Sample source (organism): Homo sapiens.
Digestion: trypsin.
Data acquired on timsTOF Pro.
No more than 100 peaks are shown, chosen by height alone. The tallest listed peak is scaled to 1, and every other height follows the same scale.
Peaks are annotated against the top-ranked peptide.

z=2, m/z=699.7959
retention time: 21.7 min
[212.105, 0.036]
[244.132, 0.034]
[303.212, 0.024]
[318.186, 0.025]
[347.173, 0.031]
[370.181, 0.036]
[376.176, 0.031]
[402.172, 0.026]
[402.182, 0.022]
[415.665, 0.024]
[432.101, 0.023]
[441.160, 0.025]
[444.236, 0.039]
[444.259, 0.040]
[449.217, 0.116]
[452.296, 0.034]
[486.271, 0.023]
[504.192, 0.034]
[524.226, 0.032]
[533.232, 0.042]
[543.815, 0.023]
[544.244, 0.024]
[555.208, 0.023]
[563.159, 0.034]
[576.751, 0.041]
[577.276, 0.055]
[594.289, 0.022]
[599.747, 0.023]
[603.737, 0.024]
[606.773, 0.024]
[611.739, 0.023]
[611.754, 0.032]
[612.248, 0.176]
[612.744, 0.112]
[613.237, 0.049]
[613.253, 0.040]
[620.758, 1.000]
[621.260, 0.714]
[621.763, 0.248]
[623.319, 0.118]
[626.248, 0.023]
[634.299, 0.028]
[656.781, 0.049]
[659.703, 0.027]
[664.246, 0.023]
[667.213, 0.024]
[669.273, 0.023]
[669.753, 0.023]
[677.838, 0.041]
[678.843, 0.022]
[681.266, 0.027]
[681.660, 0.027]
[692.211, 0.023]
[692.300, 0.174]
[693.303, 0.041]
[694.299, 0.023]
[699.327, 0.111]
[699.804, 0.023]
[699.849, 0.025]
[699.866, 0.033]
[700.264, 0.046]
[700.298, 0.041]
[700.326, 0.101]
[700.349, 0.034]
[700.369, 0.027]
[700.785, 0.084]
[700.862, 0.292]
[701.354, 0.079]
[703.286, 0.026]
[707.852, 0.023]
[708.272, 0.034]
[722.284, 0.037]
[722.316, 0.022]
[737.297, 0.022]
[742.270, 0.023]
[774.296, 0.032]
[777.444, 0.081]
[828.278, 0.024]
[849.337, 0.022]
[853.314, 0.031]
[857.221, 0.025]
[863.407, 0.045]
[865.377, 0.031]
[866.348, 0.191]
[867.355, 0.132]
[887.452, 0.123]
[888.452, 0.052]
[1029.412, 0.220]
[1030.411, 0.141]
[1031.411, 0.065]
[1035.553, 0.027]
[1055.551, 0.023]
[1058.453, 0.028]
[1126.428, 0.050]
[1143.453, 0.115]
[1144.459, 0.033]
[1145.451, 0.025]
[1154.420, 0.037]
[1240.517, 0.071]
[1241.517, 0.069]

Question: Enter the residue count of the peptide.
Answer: 12 amino acid residues.

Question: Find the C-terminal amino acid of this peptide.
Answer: K, lysine.

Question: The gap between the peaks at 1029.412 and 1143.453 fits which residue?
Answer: Measured gap 114.041 versus residue mass 114.043: a match to asparagine (N).

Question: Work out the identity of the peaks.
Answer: 449.22 = y(4) | 577.28 = y(5) +Q | 692.30 = y(6) +D | 866.35 = y(7) +C(pam) | 1029.41 = y(8) +Y | 1143.45 = y(9) +N | 1240.52 = y(10) +P | 620.76 = y(10) 2+ | 533.23 = b(5) | 244.13 = y(2)-NH3 | 1126.43 = y(9)-NH3 | 611.75 = y(10)-H2O 2+ | 612.25 = y(10)-NH3 2+ | 621.26 = y(10) 2+ M+1 | 621.76 = y(10) 2+ M+2 | 693.30 = y(6) M+1 | 867.36 = y(7) M+1 | 1030.41 = y(8) M+1 | 1031.41 = y(8) M+2 | 1144.46 = y(9) M+1 | 1241.52 = y(10) M+1

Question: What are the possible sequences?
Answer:
1. SAPNYC(pam)DQMGNK (secure)